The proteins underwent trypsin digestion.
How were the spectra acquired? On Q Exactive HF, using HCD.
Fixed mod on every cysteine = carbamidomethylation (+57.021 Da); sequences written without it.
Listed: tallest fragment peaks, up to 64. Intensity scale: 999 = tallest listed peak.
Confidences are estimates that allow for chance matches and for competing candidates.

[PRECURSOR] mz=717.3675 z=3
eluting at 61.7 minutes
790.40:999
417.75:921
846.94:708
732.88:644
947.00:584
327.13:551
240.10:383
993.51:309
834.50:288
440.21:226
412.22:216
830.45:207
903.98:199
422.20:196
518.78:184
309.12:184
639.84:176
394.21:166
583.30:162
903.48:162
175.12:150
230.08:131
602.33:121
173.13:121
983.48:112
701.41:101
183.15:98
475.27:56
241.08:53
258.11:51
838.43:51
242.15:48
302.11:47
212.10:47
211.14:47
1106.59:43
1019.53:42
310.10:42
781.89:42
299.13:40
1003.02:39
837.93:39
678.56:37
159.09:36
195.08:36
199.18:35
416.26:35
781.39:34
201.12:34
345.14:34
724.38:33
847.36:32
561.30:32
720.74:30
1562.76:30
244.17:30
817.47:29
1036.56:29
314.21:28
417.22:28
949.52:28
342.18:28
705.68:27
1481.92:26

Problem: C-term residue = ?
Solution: It is arginine (R).

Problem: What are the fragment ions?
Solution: 175.12 -> y1 | 834.50 -> y6 | 417.75 -> y6++ | 949.52 -> y7 | 475.27 -> y7++ | 1036.56 -> y8 | 518.78 -> y8++ | 583.30 -> y9++ | 639.84 -> y10++ | 732.88 -> y11++ | 790.40 -> y12++ | 846.94 -> y13++ | 903.48 -> y14++ | 947.00 -> y15++ | 258.11 -> b2 | 345.14 -> b3 | 817.47 -> y6-NH3 | 1019.53 -> y8-NH3 | 724.38 -> y11-NH3++ | 1562.76 -> y12-NH3 | 781.39 -> y12-H2O++ | 781.89 -> y12-NH3++ | 837.93 -> y13-H2O++ | 838.43 -> y13-NH3++ | 240.10 -> b2-H2O | 241.08 -> b2-NH3 | 327.13 -> b3-H2O | 440.21 -> b4-H2O | 173.13 -> int(SL-CO) | 201.12 -> int(SL) | 230.08 -> int(N[Deamidated]N) | 302.11 -> int(DW) | 314.21 -> int(SLI) | 159.09 -> imm W | 903.98 -> y14++ M+1

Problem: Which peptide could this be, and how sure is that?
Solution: EQSLIDWLESN[Deamidated]NRLIYR, 99%

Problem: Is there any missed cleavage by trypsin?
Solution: The chain stayed uncut after R13, which makes 1.

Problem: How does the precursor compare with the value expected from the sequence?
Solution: The theoretical value, m/z 717.3674, yields a relative error of +0.1 ppm.

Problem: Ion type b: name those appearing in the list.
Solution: b2 and b3.